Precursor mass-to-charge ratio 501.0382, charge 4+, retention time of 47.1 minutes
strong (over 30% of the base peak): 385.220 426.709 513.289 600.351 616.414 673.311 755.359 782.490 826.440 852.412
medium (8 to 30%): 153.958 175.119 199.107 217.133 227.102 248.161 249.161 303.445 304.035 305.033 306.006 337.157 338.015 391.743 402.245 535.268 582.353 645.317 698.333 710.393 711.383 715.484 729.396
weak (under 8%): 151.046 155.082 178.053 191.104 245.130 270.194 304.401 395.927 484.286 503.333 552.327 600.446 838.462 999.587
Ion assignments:
175.119  y1
484.286  y8^2
503.333  y4
552.327  b5
582.353  y10^2
616.414  y5
710.393  b7
715.484  y6
838.462  b8
Best match: LARPNTGQPVDHVITVKR
How sure: high
PTMs: none
Bonds covered: 8 of 17
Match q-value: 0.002
Residues the ladder does not order: L1-N5, T6-G7, P9-V10, D11-H12, T15-K17

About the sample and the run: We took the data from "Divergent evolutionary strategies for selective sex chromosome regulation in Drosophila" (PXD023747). The origin of the sample is Drosophila virilis. The protease here was trypsin. Acquisition details: instrument Q Exactive HF, fragmentation HCD.